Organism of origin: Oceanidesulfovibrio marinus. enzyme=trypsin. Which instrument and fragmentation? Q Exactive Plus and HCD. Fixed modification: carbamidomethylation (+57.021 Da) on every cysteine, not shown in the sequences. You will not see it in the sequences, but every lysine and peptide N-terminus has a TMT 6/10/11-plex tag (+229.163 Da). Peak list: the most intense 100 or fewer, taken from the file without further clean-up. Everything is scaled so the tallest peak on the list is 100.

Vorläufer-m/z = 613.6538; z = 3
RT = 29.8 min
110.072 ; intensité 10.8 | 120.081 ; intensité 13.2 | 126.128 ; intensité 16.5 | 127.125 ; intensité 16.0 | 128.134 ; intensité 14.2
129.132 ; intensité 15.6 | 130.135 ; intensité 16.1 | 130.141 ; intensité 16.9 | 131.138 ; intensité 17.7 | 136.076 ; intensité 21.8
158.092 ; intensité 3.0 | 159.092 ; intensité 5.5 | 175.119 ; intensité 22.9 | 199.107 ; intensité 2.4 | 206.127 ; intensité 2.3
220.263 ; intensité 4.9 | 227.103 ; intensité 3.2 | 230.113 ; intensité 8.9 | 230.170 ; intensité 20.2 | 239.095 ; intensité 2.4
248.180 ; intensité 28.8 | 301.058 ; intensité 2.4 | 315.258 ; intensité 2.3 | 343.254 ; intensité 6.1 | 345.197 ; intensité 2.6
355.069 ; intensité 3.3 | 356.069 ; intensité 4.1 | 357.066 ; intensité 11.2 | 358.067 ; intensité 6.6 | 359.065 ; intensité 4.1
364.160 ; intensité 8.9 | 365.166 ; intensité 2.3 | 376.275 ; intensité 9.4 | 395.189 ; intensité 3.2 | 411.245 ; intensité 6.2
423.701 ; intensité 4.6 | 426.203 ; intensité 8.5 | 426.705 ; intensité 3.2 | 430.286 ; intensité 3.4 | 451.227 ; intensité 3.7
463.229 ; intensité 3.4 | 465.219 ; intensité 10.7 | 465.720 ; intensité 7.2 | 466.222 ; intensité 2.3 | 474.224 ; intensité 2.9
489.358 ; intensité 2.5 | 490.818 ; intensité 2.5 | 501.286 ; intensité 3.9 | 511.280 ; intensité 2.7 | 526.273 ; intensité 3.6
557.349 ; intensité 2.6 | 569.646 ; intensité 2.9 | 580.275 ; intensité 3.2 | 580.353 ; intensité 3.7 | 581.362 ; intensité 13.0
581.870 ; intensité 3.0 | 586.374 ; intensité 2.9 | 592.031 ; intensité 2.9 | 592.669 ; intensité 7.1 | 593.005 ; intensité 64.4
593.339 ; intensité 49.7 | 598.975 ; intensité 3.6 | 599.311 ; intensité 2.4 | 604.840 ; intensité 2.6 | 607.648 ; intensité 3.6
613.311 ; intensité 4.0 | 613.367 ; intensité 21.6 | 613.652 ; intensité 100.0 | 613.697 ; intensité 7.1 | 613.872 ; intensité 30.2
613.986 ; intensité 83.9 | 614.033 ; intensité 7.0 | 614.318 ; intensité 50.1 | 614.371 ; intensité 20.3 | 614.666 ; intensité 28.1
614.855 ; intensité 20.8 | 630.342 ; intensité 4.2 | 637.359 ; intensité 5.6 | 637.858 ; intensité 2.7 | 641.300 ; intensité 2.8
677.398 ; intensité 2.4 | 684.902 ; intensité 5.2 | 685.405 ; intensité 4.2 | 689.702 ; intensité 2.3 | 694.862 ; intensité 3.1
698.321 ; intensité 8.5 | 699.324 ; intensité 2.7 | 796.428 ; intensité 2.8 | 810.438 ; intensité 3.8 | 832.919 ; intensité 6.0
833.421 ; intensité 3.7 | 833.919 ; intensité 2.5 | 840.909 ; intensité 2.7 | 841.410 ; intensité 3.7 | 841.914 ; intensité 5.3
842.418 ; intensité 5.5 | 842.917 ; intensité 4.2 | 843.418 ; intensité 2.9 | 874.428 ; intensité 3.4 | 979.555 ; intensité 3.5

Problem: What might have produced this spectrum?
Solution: LSLTGATDRDEFER
ID confidence: 0.99

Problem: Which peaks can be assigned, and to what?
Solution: [(175.12, "y1"), (451.23, "y3"), (580.28, "y4"), (426.20, "y6++"), (343.25, "b1"), (430.29, "b2"), (630.34, "b10++"), (694.86, "b11++"), (832.92, "b13++"), (158.09, "y1-NH3"), (315.26, "a1"), (607.65, "precursor-H2O+++"), (613.65, "precursor+++"), (120.08, "Imm-F"), (230.17, "intact tag"), (126.13, "reporter"), (127.13, "reporter"), (128.13, "reporter"), (129.13, "reporter"), (130.14, "reporter"), (130.14, "reporter"), (131.14, "reporter"), (426.71, "y6++ M+1"), (613.99, "precursor+++ M+1"), (614.32, "precursor+++ M+2"), (833.42, "b13++ M+1"), (833.92, "b13++ M+2")]

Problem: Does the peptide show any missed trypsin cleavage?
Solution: Uncut after R9; total 1.

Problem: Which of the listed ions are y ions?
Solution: y1, y3, y4 and y6.